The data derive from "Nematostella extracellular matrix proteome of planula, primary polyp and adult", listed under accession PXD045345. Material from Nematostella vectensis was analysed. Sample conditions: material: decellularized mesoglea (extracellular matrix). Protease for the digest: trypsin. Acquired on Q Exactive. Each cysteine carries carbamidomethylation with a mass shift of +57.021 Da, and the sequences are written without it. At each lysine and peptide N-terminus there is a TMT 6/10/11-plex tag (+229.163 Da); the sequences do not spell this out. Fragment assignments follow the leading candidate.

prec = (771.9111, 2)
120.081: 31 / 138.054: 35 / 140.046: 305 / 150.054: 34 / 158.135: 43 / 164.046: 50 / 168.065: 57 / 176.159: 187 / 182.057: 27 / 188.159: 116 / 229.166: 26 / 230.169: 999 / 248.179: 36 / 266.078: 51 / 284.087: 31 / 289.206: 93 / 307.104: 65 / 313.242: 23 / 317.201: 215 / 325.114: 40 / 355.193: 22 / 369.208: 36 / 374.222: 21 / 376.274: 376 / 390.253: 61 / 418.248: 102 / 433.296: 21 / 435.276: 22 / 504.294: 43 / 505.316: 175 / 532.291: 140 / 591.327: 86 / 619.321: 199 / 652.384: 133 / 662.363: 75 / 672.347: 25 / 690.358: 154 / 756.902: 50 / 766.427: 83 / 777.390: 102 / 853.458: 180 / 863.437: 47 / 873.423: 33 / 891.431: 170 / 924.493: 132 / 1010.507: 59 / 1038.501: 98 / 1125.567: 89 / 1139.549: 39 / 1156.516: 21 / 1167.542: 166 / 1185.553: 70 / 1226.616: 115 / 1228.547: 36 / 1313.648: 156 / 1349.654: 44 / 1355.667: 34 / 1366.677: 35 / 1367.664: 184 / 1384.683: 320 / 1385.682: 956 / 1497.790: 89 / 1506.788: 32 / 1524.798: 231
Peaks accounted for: 120.081 imm. F; 230.169 whole tag; 289.206 a(1); 317.201 b(1); 376.274 y(1); 390.253 a(2); 418.248 b(2); 504.294 a(3); 505.316 y(2); 532.291 b(3); 591.327 a(4); 619.321 b(4); 652.384 y(3); 662.363 a(5); 672.347 b(5)-H2O; 690.358 b(5); 766.427 y(4); 777.390 b(6); 853.458 y(5); 863.437 a(7); 873.423 b(7)-H2O; 891.431 b(7); 924.493 y(6); 1010.507 a(8); 1038.501 b(8); 1125.567 y(8); 1139.549 a(9); 1167.542 b(9); 1226.616 y(9)
Likeliest peptide: STNSASNFEK [99%]
PTMs: only the fixed ones; Molecular formula: C60[13C]8H109N15[15N]2O23; Theoretical neutral mass: 1541.8091 Da; Mass error: -1.0 ppm; Protein match: VWFA domain-containing protein (NEMVEDRAFT_v1g207953, A7S7E3); Organism: Nematostella vectensis